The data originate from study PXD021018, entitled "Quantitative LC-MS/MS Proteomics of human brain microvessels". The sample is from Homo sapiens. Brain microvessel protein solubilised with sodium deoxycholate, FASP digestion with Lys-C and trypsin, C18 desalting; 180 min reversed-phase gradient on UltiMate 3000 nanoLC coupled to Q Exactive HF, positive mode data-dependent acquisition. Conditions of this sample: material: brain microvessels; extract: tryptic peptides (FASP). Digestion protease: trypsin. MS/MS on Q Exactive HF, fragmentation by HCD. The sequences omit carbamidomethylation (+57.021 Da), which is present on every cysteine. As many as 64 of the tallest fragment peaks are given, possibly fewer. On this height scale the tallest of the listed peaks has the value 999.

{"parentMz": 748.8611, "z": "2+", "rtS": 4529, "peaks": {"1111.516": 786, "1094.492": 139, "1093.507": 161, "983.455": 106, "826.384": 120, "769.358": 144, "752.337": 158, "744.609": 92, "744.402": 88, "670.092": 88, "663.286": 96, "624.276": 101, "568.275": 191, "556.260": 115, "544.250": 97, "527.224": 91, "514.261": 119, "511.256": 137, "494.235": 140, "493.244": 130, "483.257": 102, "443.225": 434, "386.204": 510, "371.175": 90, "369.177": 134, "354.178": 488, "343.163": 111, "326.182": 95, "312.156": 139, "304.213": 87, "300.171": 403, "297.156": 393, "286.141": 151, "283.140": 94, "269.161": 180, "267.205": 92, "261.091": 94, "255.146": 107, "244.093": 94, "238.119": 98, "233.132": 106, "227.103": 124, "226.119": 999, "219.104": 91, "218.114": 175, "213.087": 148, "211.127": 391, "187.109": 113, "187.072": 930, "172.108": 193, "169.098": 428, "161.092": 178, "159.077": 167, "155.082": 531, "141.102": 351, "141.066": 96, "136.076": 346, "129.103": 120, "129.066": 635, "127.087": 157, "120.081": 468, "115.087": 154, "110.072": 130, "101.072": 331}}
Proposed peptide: GEVGPAGPNGFAGPAGAA
Confidence: confident, 99%
Bond coverage: 10 of 17; Organism: Homo sapiens; Precursor neutral mass: 1495.708 Da; Termini: one end was not made by the enzyme; Order not fixed by the main ion series: G1-E2, P5-A6, P8-F11, P14-A15
Ion assignments: [(226.119, "internal-GPA"), (187.072, "b2"), (1111.516, "b13"), (386.204, "y5"), (120.081, "imm. F"), (443.225, "y6"), (297.156, "internal-AGPA"), (568.275, "b7"), (161.092, "y2"), (218.114, "y3"), (159.077, "a2"), (1093.507, "b13-H2O"), (286.141, "b3"), (494.235, "internal-PAGPNG"), (1094.492, "b13-NH3"), (511.256, "b6"), (493.244, "b6-H2O"), (514.261, "y7"), (343.163, "b4"), (983.455, "b11"), (483.257, "a6"), (544.250, "internal-PNGFAG"), (283.140, "internal-GPAG")]